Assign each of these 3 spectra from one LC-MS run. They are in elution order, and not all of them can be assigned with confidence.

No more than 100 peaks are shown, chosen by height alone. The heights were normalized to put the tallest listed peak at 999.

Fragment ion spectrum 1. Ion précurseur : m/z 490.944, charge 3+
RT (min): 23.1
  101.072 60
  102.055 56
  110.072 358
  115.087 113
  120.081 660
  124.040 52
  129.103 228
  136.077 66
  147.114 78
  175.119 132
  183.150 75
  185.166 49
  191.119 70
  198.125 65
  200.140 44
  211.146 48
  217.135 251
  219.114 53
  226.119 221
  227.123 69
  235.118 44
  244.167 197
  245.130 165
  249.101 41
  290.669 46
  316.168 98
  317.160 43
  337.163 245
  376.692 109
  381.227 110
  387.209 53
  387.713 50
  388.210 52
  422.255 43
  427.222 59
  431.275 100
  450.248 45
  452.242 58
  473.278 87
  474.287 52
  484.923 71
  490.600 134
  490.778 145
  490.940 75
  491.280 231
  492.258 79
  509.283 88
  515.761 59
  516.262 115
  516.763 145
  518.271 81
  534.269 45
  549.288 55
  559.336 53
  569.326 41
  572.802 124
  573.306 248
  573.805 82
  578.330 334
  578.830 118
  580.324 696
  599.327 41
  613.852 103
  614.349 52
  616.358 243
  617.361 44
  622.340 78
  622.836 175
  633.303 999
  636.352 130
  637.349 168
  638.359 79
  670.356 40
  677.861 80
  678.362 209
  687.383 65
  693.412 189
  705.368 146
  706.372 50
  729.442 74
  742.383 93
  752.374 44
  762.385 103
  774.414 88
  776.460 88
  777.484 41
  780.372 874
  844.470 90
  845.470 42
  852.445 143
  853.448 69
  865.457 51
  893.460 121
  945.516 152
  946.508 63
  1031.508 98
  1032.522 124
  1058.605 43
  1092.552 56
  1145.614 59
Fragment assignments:
- 120.081: imm F
- 578.330: y11 2+
- 217.135: a2
- 616.358: y6
- 245.130: b2
- 945.516: y9
- 175.119: y1
- 578.830: y11 2+ isotope
- 613.852: y12 2+
- 431.275: y4
- 316.168: b3
- 742.383: b7
- 844.470: y8
- 729.442: y7
- 687.383: y13 2+
- 101.072: imm Q
- 427.222: internal-PLTD
- 559.336: y5
- 614.349: y12 2+ isotope
- 617.361: y6 isotope
- 1058.605: y10
- 845.470: y8 isotope
- 569.326: y11-H2O 2+
- 599.327: y6-NH3
Possible sequences:
* PFAPLTDLGQGAKR (confident)
Species: Acididesulfobacillus acetoxydans
Measured neutral mass: 1469.810 Da
Peptide ends: one end was not made by the enzyme

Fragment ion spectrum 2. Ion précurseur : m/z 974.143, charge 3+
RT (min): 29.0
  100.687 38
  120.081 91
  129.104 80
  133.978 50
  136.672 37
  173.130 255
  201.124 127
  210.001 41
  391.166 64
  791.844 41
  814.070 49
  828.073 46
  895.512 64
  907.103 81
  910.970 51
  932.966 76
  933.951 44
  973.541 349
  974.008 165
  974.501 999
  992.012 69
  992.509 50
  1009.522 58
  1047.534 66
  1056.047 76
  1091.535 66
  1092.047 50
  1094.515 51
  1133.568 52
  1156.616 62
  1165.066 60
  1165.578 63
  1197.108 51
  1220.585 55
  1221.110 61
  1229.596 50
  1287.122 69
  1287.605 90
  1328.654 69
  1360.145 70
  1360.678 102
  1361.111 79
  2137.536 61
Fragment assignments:
- 173.130: a2
- 201.124: b2
- 120.081: imm F
- 907.103: y23 3+
- 129.104: y1-H2O
- 1056.047: y18 2+
- 1360.145: y23 2+
- 992.012: y17 2+
- 1047.534: y18-NH3 2+
- 1091.535: y19 2+
- 391.166: internal-FDQ
- 1165.578: y20 2+ isotope
- 1156.616: y10
- 1165.066: y20 2+
- 1009.522: y9
- 1220.585: y21-NH3 2+
- 1094.515: b18 2+
- 992.509: y17 2+ isotope
Possible sequences:
* SIFDQM[Oxidation]AQYGHEQVIFNYDKATGLK selected as M+1 (likely)
* SIFDQ[Deamidated]M[Oxidation]AQYGHEQVIFNYDKATGLK (unlikely)
A deamidated peptide is hard to tell from a heavier isotope of the unmodified one.
Species: Acididesulfobacillus acetoxydans
Measured neutral mass: 2919.407 Da (M+1 peak)

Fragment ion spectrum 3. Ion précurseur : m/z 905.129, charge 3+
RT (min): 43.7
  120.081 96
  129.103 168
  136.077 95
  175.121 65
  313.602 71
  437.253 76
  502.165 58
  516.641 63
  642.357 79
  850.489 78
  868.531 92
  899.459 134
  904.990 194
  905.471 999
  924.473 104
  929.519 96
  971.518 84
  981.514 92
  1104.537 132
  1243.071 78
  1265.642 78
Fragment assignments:
- 924.473: y7
- 136.077: imm Y
- 868.531: b9
- 642.357: b7
- 1265.642: y10
- 437.253: y3
- 175.121: y1
Possible sequences:
* KSGGNVVLLSEAEYNNLMENLYVR selected as M+1 (likely)
Measured neutral mass: 2712.365 Da (M+1 peak)

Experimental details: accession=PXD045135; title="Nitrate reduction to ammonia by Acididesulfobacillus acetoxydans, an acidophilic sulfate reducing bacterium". The sample comes from Acididesulfobacillus acetoxydans. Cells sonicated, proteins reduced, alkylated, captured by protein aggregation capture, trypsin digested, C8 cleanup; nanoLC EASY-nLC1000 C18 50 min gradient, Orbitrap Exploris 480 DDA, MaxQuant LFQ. The sample: strain: DSM 29876; material: cells; medium: anoxic basal medium with glycerol and yeast extract; time: mid-exponential phase; treatment: nitrate as electron acceptor (20 mM nitrate). Protein digestion was performed with trypsin. The instrument was Orbitrap Exploris 480, and the fragmentation method was HCD.